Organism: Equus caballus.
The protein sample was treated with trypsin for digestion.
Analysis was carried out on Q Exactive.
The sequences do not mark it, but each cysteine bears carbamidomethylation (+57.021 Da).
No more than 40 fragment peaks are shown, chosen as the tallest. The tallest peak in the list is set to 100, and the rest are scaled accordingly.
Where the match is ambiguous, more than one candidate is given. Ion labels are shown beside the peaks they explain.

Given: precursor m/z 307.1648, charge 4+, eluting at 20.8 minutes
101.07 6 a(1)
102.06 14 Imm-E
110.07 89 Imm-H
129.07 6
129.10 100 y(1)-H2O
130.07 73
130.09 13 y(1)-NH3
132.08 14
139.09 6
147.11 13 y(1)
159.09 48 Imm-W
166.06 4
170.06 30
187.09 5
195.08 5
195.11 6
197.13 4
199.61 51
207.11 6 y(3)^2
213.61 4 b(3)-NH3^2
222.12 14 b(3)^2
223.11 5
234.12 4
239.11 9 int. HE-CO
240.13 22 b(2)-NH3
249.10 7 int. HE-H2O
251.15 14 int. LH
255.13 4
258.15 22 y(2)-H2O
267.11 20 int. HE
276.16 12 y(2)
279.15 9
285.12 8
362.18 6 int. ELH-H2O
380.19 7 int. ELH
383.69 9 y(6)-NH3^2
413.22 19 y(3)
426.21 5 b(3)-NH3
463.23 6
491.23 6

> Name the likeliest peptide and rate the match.
#1 QKWQELHEK [0.98]

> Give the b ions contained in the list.
b3.

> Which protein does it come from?
Apolipoprotein A-I (APOA1, A0A9L0RR06), residues 140 to 148.

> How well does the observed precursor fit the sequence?
That is an error of +4.0 ppm, since the calculated m/z is 307.1636.

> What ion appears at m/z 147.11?
The ion observed at m/z 147.11 is y(1). It represents the last residue (K), charge 1+.